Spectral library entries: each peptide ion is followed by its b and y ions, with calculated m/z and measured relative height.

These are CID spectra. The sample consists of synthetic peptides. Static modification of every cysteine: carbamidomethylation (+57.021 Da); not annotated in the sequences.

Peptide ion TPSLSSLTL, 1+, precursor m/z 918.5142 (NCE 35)
346.2336 5 = y(3)
399.2238 14 = b(4)
433.2657 7 = y(4)
486.2558 20 = b(5)
520.2977 16 = y(5)
573.2878 14 = b(6)
633.3818 18 = y(6)
686.3719 100 = b(7)
720.4138 5 = y(7)
787.4196 91 = b(8)
817.4666 9 = y(8)

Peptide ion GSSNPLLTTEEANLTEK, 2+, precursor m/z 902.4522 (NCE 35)
346.1357 3 = b(4)
377.2031 9 = y(3)
443.1885 1 = b(5)
490.2871 5 = y(4)
556.2725 6 = b(6)
604.3301 14 = y(5)
624.8195 3 = y(11)²⁺
669.3566 31 = b(7)
675.3672 12 = y(6)
681.3616 2 = y(12)²⁺
729.8879 37 = y(13)²⁺
770.4043 16 = b(8)
786.9094 12 = y(14)²⁺
804.4098 19 = y(7)
830.4254 3 = y(15)²⁺
871.4520 11 = b(9)
873.9415 1 = y(16)²⁺
933.4524 23 = y(8)
1000.4946 7 = b(10)
1034.5000 51 = y(9)
1129.5371 6 = b(11)
1135.5477 100 = y(10)
1200.5742 7 = b(12)
1248.6318 25 = y(11)
1314.6172 4 = b(13)
1361.7158 5 = y(12)
1427.7013 8 = b(14)
1458.7687 25 = y(13)
1528.7489 2 = b(15)
1657.7915 2 = b(16)

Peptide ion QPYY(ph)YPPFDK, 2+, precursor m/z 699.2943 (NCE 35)
226.1186 1 = b(2)
262.1397 3 = y(2)
409.2082 12 = y(3)
506.2609 8 = y(4)
586.7386 36 = y(8)²⁺
603.3137 100 = y(5)
632.2116 2 = b(4)
635.2650 6 = y(9)²⁺
766.3770 21 = y(6)
795.2750 2 = b(5)
1009.4067 4 = y(7)
1172.4700 3 = y(8)
1251.4758 1 = b(9)

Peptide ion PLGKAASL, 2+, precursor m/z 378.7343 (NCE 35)
132.1019 2 = y(1)
211.1441 20 = b(2)
219.1339 6 = y(2)
268.1656 2 = b(3)
290.1711 2 = y(3)
313.1870 3 = b(7)²⁺
361.2082 4 = y(4)
396.2605 2 = b(4)
489.3031 1 = y(5)
538.3348 5 = b(6)
546.3246 100 = y(6)
625.3668 5 = b(7)
659.4086 26 = y(7)

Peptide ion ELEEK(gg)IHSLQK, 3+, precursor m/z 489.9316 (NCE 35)
306.6768 2 = y(5)²⁺
363.2189 5 = y(6)²⁺
388.2554 3 = y(3)
475.2875 5 = y(4)
484.2878 100 = y(7)²⁺
540.7697 5 = b(8)²⁺
548.8091 9 = y(8)²⁺
612.3464 2 = y(5)
613.3304 12 = y(9)²⁺
661.3409 3 = b(10)²⁺
669.8724 2 = y(10)²⁺
725.4304 2 = y(6)

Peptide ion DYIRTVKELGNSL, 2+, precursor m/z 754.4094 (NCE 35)
279.0975 7 = b(2)
333.1768 2 = y(3)
390.1983 2 = y(4)
392.1816 2 = b(3)
438.7505 2 = b(7)²⁺
480.7717 2 = y(9)²⁺
503.2824 12 = y(5)
548.2827 14 = b(4)
558.8222 6 = y(10)²⁺
559.8138 7 = b(9)²⁺
588.3246 7 = b(10)²⁺
615.3643 12 = y(11)²⁺
632.3250 16 = y(6)
645.3461 19 = b(11)²⁺
649.3304 13 = b(5)
688.8621 38 = b(12)²⁺
696.8959 100 = y(12)²⁺
748.3988 7 = b(6)
760.4199 6 = y(7)
859.4883 5 = y(8)
876.4938 50 = b(7)
960.5360 7 = y(9)
1005.5364 32 = b(8)
1116.6372 5 = y(10)
1118.6205 38 = b(9)
1175.6418 12 = b(10)
1229.7212 2 = y(11)
1289.6848 2 = b(11)

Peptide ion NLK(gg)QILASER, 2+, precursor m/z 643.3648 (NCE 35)
228.1343 2 = b(2)
304.1616 6 = y(2)
356.2110 2 = b(5)²⁺
391.1936 41 = y(3)
462.2307 59 = y(4)
470.2722 45 = b(3)
529.8013 100 = y(8)²⁺
575.3148 57 = y(5)
586.3433 66 = y(9)²⁺
598.3307 8 = b(4)
688.3988 36 = y(6)
711.4148 15 = b(5)
816.4574 79 = y(7)
824.4988 24 = b(6)
895.5359 21 = b(7)
982.5680 5 = b(8)
1058.5953 21 = y(8)
1111.6106 4 = b(9)

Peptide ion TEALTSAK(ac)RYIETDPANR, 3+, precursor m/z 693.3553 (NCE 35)
229.1295 2 = y(4)²⁺
231.0975 9 = b(2)
302.1347 11 = b(3)
360.1990 2 = y(3)
401.6881 1 = y(7)²⁺
415.2187 8 = b(4)
457.2518 81 = y(4)
458.2302 13 = y(8)²⁺
500.7747 12 = b(9)²⁺
516.2664 6 = b(5)
539.7618 1 = y(9)²⁺
572.2787 19 = y(5)
582.3064 57 = b(10)²⁺
603.2985 3 = b(6)
617.8124 9 = y(10)²⁺
638.8484 77 = b(11)²⁺
673.3264 40 = y(6)
674.3356 14 = b(7)
703.3698 21 = b(12)²⁺
738.3837 10 = y(12)²⁺
753.8936 24 = b(13)²⁺
781.8997 29 = y(13)²⁺
802.3690 100 = y(7)
811.4070 84 = b(14)²⁺
832.4235 53 = y(14)²⁺
844.4411 5 = b(8)
859.9334 2 = b(15)²⁺
888.9656 19 = y(15)²⁺
895.4520 2 = b(16)²⁺
915.4531 25 = y(8)
924.4841 59 = y(16)²⁺
952.4734 2 = b(17)²⁺
1000.5422 4 = b(9)
1078.5164 3 = y(9)
1163.6055 9 = b(10)
1276.6896 9 = b(11)